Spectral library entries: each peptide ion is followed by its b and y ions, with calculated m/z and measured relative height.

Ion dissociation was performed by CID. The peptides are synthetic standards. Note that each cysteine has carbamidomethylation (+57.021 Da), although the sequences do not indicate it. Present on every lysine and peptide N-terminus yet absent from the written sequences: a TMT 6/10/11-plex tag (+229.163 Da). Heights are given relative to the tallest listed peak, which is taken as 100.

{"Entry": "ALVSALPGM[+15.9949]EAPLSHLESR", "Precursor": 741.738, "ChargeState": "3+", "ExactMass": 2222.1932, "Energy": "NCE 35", "data": [[262.15,6,"y2"],[301.21,2,"b1"],[391.19,4,"y3"],[504.28,2,"y4"],[505.27,8,"y9++"],[643.31,6,"y11++"],[671.82,31,"y12++"],[728.37,12,"y6"],[776.89,6,"y14++"],[784.51,100,"b6"],[841.45,4,"y7"],[860.47,4,"b15++"],[905.46,6,"y17++"],[917.01,6,"b16++"],[938.51,56,"y8"],[981.53,10,"b17++"],[1009.54,12,"y9"],[1025.05,4,"b18++"],[1138.59,6,"y10"],[1214.67,4,"b10"],[1285.70,8,"b11"],[1439.69,6,"y13"]]}

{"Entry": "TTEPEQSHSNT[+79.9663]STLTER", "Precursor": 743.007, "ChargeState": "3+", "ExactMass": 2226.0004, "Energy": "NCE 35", "data": [[304.16,6,"y2"],[331.22,5,"b1"],[405.21,20,"y3"],[432.27,6,"b2"],[444.20,3,"y7++"],[501.22,8,"y8++"],[518.29,20,"y4"],[544.73,2,"y9++"],[561.31,97,"b3"],[570.28,34,"b8++"],[613.26,52,"y10++"],[619.34,25,"y5"],[656.78,19,"y11++"],[658.36,10,"b4"],[670.82,29,"b10++"],[706.37,100,"y6"],[720.81,23,"y12++"],[761.32,5,"b11++"],[785.33,35,"y13++"],[787.40,36,"b5"],[804.84,4,"b12++"],[833.86,46,"y14++"],[855.36,4,"b13++"],[887.39,8,"y7"],[898.38,3,"y15++"],[911.91,5,"b14++"],[915.46,31,"b6"],[948.90,3,"y16++"],[962.43,3,"b15++"],[1001.43,9,"y8"],[1002.49,47,"b7"],[1026.95,9,"b16++"],[1088.46,32,"y9"],[1139.55,5,"b8"],[1225.52,3,"y10"],[1226.59,4,"b9"],[1312.55,5,"y11"]]}

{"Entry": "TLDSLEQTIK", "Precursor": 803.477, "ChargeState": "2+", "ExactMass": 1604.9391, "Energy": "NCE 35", "data": [[331.22,12,"b1"],[376.28,33,"y1"],[444.30,10,"b2"],[489.36,11,"y2"],[559.33,100,"b3"],[590.41,16,"y3"],[646.36,15,"b4"],[718.47,22,"y4"],[759.45,22,"b5"],[847.51,18,"y5"],[888.49,26,"b6"],[960.59,8,"y6"],[1016.55,12,"b7"],[1047.62,74,"y7"],[1117.59,10,"b8"],[1162.65,12,"y8"],[1230.68,8,"b9"],[1275.74,8,"y9"]]}